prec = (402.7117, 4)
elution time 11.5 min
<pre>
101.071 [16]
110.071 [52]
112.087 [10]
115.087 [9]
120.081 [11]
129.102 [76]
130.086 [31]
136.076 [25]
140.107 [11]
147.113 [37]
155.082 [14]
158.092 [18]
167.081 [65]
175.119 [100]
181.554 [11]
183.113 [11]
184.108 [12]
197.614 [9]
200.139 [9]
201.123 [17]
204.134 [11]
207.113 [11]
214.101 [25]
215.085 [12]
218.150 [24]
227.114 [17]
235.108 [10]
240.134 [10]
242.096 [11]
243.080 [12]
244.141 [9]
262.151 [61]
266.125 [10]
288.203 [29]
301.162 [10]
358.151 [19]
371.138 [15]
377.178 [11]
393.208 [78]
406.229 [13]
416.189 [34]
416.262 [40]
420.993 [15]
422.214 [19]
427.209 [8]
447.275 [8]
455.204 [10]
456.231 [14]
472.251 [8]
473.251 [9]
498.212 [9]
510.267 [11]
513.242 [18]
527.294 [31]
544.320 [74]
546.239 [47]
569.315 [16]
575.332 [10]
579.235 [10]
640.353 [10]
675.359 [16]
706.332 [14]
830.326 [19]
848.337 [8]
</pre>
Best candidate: RGSN[Deamidated]TTSHLHQAVAK (0.70)
Neutral mass: 1606.818 Da
Identified fragments: y1 = 147.113, y2 = 218.150, b3 = 301.162, b4 = 416.189, y1-18 = 129.102, y1-17 = 130.086, y2-18 = 200.139, y2-17 = 201.123, Q immonium = 101.071, H immonium = 110.071, R-17 immonium = 112.087

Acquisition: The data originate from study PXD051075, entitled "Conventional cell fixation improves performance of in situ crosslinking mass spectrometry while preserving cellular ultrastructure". Species in the dataset: Escherichia coli and Homo sapiens. The study tests whether pre-fixing cells with 4% formaldehyde, optionally followed by Triton X-100 permeabilization, preserves cell structure and improves in situ protein labeling and crosslinking for crosslinking mass spectrometry. These runs are monovalent NHS-ester labeling experiments in A549 lung carcinoma cells, comparing live cells with formaldehyde-fixed and fixed plus permeabilized cells, to measure the percent of the proteome labeled. Recorded for this sample: strain: A549; material: cells; treatment: no fixation; dose: 1 mM labeling reagent; time: 30 min labeling; medium: Ham's F-12K with 10% FBS. Digest: trypsin. Fragment spectra were generated by HCD and measured on Orbitrap Eclipse.